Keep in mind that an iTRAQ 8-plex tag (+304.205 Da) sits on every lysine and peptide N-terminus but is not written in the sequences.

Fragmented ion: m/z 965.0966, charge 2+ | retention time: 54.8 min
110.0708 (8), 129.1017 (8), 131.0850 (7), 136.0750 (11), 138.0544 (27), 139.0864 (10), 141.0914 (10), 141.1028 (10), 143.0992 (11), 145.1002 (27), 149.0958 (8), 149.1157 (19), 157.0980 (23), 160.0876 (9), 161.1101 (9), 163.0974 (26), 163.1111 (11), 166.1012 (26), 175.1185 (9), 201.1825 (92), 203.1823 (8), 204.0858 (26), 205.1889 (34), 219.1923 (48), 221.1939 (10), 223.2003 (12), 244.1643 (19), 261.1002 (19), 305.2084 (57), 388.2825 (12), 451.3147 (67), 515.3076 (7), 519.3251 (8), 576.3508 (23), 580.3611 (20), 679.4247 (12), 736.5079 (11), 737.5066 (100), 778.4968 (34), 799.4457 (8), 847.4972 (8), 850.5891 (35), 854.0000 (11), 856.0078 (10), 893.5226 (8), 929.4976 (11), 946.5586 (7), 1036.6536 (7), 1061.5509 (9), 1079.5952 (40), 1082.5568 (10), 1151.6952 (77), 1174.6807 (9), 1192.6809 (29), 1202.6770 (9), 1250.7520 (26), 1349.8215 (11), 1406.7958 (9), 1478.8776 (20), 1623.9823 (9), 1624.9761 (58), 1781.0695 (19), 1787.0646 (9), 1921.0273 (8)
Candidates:
1. KIWDVVEK: 0.99
PTMs: only the fixed ones
Elemental formula: C69[13C]21H149N20[15N]3O22
Calculated mass: 1928.1863 Da
Precursor error: -4.0 ppm
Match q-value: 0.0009
Measured neutral mass: 1928.179 Da
Identified fragments: 305.21 = tag ion | 451.31 = y1 | 576.35 = b4 2+ | 580.36 = y2 | 679.42 = y3 | 737.51 = b1 | 778.50 = y4 | 850.59 = b2 | 893.52 = y5 | 1079.60 = y6 | 1151.70 = b4 | 1174.68 = y7-H2O | 1192.68 = y7 | 1250.75 = b5 | 1349.82 = b6 | 1478.88 = b7

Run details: Biological source: Bos taurus. Experimental condition: material: serum; extract: abundant protein depletion (ProteoMiner), tryptic peptides. Enzyme used for proteolysis: trypsin. Mass spectrometer: LTQ Orbitrap. Fragmentation method: HCD.